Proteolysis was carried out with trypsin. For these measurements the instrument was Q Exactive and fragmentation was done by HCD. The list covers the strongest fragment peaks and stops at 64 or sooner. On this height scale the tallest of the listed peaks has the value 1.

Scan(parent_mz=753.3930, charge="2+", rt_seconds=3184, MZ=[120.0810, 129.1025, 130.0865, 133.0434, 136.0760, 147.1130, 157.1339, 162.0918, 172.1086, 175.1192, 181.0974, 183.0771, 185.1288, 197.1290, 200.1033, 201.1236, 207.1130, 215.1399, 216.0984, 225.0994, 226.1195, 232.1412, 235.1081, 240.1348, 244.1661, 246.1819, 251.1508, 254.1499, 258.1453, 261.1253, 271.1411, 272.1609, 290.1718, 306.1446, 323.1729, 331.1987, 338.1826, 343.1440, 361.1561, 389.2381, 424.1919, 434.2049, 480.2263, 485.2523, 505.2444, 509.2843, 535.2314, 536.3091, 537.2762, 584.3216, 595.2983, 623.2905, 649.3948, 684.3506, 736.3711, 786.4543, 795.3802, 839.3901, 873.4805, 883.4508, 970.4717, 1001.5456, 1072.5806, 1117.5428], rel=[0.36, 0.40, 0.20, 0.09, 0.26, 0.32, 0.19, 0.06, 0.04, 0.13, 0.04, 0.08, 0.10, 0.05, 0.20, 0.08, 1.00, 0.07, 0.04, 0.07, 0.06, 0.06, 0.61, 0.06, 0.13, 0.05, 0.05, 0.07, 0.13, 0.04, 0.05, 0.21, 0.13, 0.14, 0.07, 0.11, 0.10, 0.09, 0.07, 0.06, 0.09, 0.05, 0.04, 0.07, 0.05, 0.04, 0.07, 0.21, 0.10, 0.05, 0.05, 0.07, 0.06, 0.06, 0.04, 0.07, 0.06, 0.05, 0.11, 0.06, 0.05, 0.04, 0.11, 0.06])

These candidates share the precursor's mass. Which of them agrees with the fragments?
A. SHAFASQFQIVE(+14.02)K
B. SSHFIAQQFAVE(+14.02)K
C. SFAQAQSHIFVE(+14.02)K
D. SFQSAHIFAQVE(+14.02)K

Option: C; peptide: SFAQAQSHIFVE(+14.02)K. Match counts for b and y ions: 5 for A, 4 for B, 15 for C and 5 for D.

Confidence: 90%
Interpreted peaks: 207.11 a2+ | 235.11 b2+ | 129.10 y1-H2O+ | 120.08 imm F | 147.11 y1+ | 536.31 y4+ | 272.16 y2-H2O+ | 200.10 internal-AQ | 130.09 y1-NH3+ | 306.14 b3+ | 290.17 y2+ | 1072.58 y9+ | 873.48 y7+ | 338.18 internal-SHI | 424.19 internal-AQSH | 225.10 internal-SH | 786.45 y6+ | 485.25 internal-SHIF | 389.24 y3+ | 1117.54 b10+ | 649.39 y5+ | 505.24 b5+ | 839.39 b8-H2O+ | 434.20 b4+ | 970.47 b9+ | 251.15 internal-HI | 271.14 internal-AQA | 172.11 internal-AQ-CO | 1001.55 y8+ | 216.10 internal-QS